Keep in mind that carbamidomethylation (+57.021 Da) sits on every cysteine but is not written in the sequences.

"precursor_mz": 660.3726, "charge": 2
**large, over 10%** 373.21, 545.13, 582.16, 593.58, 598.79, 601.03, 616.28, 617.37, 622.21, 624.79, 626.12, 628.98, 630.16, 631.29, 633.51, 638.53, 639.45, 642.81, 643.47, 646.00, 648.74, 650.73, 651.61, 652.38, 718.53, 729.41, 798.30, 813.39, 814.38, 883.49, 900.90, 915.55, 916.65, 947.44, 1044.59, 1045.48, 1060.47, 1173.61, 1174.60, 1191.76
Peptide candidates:
#1 KFEGEIGADLIK (confident)
Chemical formula: C60H98N14O19 | Error: +13.2 ppm | Matched intensity: 44% | Bonds covered: 8 of 11 | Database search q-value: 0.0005 | Observed mass: 1318.731 Da | Residues whose order the peaks leave open: G4-E5, G7-D9
Explained peaks: 651.61 p-H2O++; 1191.76 y(11); 915.55 y(9); 1044.59 y(10); 616.28 y(6); 814.38 b(8)-H2O; 947.44 b(9); 916.65 y(9) 13C; 729.41 y(7); 1045.48 y(10) 13C; 1174.60 y(11)-NH3; 1060.47 b(10); 1173.61 b(11); 373.21 y(3)

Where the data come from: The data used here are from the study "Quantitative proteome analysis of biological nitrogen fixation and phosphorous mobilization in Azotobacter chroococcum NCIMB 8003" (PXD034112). The sample: organism: Azotobacter chroococcum; strain: NCIMB 8003; material: cells. The digest was prepared with trypsin. Mass spectrometer: Orbitrap Fusion. Fragmentation method: CID. Fragment m/z values are accurate only to about 0.5.